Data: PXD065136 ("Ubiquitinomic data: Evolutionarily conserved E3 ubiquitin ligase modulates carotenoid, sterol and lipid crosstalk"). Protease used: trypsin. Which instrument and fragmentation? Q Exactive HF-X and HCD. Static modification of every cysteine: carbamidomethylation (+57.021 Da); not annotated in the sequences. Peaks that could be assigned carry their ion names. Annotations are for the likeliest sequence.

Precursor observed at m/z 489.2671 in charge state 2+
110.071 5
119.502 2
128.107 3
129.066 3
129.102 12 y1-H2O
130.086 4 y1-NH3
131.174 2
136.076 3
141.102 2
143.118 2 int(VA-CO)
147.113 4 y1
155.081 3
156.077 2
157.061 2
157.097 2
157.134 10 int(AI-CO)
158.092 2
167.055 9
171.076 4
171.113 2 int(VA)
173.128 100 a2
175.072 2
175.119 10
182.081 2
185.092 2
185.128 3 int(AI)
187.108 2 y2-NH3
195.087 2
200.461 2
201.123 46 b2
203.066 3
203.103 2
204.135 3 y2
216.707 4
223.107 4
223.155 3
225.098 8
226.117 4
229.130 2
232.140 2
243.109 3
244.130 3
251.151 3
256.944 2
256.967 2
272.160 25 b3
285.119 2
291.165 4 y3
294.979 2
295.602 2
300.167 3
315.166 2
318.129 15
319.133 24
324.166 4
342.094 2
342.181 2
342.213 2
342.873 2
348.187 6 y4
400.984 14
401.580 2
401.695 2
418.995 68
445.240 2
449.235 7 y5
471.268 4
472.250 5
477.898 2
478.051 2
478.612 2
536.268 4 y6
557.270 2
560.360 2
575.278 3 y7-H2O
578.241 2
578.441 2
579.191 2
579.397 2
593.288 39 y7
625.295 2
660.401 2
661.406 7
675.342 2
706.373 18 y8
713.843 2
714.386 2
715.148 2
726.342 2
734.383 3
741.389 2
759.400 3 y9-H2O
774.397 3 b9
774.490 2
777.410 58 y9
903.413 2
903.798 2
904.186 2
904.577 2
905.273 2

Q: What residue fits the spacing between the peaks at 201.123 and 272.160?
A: Spacing 71.037 -> alanine (A), residue mass 71.037.

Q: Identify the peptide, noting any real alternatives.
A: TVAIGSTGSGK
Estimated confidence: 99%

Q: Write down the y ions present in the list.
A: y1, y2, y3, y4, y5, y6, y7, y8 and y9.